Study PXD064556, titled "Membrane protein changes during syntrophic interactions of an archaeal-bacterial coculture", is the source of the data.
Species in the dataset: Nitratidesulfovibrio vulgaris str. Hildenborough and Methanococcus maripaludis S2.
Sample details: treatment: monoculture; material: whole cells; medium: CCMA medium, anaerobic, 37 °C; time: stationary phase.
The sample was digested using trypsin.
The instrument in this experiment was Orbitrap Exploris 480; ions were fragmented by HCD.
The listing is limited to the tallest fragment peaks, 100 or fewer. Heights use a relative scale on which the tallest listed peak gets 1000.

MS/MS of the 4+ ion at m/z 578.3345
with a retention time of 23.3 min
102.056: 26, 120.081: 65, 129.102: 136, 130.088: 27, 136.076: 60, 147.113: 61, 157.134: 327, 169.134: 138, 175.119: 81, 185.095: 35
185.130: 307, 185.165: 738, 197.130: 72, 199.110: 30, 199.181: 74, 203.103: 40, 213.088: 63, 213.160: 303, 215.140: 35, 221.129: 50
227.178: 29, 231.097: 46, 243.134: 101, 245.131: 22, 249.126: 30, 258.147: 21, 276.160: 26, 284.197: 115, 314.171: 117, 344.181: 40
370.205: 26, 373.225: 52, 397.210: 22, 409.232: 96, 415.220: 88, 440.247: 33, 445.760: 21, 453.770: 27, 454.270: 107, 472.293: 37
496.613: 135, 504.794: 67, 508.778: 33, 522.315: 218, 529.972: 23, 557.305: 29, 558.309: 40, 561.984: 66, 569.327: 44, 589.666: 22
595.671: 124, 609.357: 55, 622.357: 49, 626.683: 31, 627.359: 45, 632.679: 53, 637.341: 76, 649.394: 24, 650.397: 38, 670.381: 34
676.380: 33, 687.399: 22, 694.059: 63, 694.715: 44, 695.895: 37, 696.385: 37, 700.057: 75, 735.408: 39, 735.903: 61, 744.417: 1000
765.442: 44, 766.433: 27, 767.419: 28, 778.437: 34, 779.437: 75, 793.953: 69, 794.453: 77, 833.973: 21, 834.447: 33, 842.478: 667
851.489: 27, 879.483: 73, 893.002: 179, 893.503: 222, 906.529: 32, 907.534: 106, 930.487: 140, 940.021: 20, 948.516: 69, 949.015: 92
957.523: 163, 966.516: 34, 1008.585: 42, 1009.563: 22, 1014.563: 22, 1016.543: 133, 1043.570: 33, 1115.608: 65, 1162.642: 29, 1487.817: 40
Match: VIALETPVPFKVHNKDLPHR - almost certain, 99%
Matched intensity: 79%
Backbone bonds with an ion: 17 of 19
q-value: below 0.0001
Source protein: Large ribosomal subunit protein uL22 (rpl22, P62649)
Protein positions: 52-71
Organism: Methanococcus maripaludis
Precursor neutral mass: 2309.309 Da
Stretches of unproven order: V1-I2, P18-H19
Peak assignments:
- 175.119: y(1)
- 409.232: y(3)
- 522.315: y(4)
- 637.341: y(5)
- 765.442: y(6)
- 879.483: y(7)
- 440.247: y(7) 2+
- 1016.543: y(8)
- 508.778: y(8) 2+
- 1115.608: y(9)
- 558.309: y(9) 2+
- 622.357: y(10) 2+
- 695.895: y(11) 2+
- 1487.817: y(12)
- 744.417: y(12) 2+
- 496.613: y(12) 3+
- 793.953: y(13) 2+
- 842.478: y(14) 2+
- 561.984: y(14) 3+
- 893.002: y(15) 2+
- 595.671: y(15) 3+
- 957.523: y(16) 2+
- 676.380: y(17) 3+
- 700.057: y(18) 3+
- 213.160: b(2)
- 284.197: b(3)
- 735.408: y(12)-H2O 2+
- 735.903: y(12)-NH3 2+
- 833.973: y(14)-NH3 2+
- 948.516: y(16)-H2O 2+
- 949.015: y(16)-NH3 2+
- 609.357: b(6)-H2O
- 185.165: a(2)
- 157.134: int IA-CO
- 169.134: int PV-CO
- 185.130: int IA
- 197.130: int PV
- 199.110: int TP
- 203.103: int ET-CO
- 213.088: int ET-H2O
- 215.140: int LE-CO
- 231.097: int ET
- 243.134: int LE
- 245.131: int PF
- 314.171: int ALE
- 344.181: int LET
- 373.225: int PFK
- 415.220: int ALET
- 454.270: int KDLP
- 472.293: int VPFK
- 102.056: imm(E)
- 120.081: imm(F)
- 794.453: y(13) 2+ isotope
- 893.503: y(15) 2+ isotope